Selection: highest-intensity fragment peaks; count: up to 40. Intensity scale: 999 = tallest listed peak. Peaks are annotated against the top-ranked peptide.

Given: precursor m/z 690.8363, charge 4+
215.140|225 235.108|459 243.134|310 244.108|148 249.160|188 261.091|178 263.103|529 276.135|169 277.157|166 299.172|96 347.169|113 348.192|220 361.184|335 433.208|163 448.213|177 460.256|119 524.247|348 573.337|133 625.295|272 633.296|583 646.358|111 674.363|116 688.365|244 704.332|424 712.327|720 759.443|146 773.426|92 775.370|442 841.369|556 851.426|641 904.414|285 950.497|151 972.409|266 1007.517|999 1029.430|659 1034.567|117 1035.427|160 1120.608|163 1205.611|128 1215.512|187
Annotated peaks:
- y3 +GER, 361.184
- y4 +Y, 524.247
- y5 +T, 625.295
- y6 +S, 712.327
- y7 +E, 841.369
- y8 +M, 972.409
- y9 +G, 1029.430
- y10 +W, 1215.512
- b2 +IE, 243.134
- b11, 1205.611
- b13(2+) +VA, 688.365
- a2, 215.140
Peptide: IEATYGVDKEVVAAVWGMESTYGER
Conf.: high, 90%
Could also be: none in contention
Formula: C122H186N30O41S
Theoretical neutral mass: 2759.3112 Da
Error: +1.8 ppm
Bond coverage: 11 of 24
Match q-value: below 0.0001
Protein: Lytic murein transglycosylase (Pden_1653, A1B2K6)
Species: Paracoccus denitrificans
Precursor neutral mass: 2759.316 Da
Looks chimeric with: LYAVQALFQMEAAGQSADR [z=3] - b2 277.157, b3 348.192, y4 448.213, y6 633.296, b6 646.358, y7 704.332, b7 759.443, y8 775.370, y9 904.414, b9 1034.567

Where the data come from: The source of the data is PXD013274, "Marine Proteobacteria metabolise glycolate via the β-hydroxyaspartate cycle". Sample organism: Paracoccus denitrificans PD1222. Sample conditions: strain: PD1222; material: cells; time: mid-exponential phase; extract: SDS lysate, tryptic peptides (SP3). The proteins underwent trypsin digestion. The measurements were made on Q Exactive.